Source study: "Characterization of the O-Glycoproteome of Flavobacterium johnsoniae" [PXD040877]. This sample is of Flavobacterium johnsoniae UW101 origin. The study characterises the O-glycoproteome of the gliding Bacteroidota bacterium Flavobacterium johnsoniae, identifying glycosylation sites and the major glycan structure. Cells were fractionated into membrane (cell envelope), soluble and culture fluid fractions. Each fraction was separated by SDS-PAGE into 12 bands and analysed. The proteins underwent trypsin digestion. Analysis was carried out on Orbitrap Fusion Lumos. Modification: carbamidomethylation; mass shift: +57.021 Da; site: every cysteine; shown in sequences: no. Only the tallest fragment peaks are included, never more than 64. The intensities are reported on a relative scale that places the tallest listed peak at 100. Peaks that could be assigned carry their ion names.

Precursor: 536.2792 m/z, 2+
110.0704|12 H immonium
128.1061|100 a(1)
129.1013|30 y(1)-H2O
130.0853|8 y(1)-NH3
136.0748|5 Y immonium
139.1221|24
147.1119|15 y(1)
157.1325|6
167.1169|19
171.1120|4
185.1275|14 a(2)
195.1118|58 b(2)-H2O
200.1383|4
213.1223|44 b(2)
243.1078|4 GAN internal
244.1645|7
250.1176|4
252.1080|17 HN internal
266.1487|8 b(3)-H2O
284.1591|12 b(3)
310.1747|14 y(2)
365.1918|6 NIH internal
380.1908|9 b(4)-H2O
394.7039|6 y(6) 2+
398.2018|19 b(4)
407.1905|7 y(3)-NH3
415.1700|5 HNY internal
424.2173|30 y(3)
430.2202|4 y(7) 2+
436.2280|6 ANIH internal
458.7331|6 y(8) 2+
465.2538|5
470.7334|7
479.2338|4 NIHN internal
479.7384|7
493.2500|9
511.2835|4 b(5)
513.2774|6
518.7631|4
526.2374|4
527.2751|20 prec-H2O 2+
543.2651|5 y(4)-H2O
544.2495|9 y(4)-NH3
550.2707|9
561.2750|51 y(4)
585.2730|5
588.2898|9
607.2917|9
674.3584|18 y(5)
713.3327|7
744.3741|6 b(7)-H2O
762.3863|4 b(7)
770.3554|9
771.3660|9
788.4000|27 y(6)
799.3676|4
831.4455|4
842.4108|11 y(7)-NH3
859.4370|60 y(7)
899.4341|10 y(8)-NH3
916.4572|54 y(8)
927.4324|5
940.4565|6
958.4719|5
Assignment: [+42.0106]-IGANIHNYK, fairly high
Mods: acetylation on the N-terminus; Calculated monoisotopic mass: 1070.5509 Da; Error: -6.6 ppm; Explained intensity: 79%; Cleavages seen: 8 of 8; Source protein: L-glutamate gamma-semialdehyde dehydrogenase (Fjoh_1753, A5FJ30); Location: 277-285; Species: Flavobacterium johnsoniae; Order not shown by the fragments: none